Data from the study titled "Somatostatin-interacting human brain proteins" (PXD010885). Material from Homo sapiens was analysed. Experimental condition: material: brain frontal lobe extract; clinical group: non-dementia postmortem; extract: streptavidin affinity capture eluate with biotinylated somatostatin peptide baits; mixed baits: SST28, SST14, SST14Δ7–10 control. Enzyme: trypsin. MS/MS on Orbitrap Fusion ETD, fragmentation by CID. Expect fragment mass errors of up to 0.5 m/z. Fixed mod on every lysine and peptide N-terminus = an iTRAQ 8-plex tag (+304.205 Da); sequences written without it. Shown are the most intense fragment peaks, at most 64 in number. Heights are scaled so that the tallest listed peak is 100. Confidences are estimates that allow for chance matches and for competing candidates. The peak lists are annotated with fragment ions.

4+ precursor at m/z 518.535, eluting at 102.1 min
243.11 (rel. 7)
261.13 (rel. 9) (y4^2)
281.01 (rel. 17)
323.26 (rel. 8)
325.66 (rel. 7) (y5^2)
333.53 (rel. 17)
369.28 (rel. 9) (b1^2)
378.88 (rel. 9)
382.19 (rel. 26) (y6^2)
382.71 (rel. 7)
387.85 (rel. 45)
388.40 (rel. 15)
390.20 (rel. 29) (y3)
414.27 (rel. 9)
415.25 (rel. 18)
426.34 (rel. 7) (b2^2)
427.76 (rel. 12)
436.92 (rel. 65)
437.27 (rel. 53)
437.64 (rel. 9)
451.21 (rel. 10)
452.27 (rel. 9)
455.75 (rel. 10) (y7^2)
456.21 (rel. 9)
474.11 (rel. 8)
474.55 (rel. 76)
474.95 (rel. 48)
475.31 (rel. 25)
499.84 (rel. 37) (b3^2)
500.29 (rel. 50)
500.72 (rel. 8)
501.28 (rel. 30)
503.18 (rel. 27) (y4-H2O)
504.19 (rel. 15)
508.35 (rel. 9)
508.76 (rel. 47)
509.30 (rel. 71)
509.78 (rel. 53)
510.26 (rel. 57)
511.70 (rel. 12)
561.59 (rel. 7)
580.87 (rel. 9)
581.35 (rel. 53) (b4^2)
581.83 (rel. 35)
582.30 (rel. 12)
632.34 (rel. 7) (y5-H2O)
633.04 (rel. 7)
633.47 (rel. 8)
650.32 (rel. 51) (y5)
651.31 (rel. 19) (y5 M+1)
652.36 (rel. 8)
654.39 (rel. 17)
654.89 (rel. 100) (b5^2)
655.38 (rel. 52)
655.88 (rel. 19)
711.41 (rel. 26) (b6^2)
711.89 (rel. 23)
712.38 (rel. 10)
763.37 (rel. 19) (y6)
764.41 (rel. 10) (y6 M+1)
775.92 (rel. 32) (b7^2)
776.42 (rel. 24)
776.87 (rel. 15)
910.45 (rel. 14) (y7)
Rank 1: KNFYFLEMNTR
P(correct): 99%
PTMs: only the fixed ones | Explained intensity: 31% | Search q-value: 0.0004 | Source protein: Propionyl-CoA carboxylase alpha chain, mitochondrial (PCCA, P05165) | Neutral mass: 2070.111 Da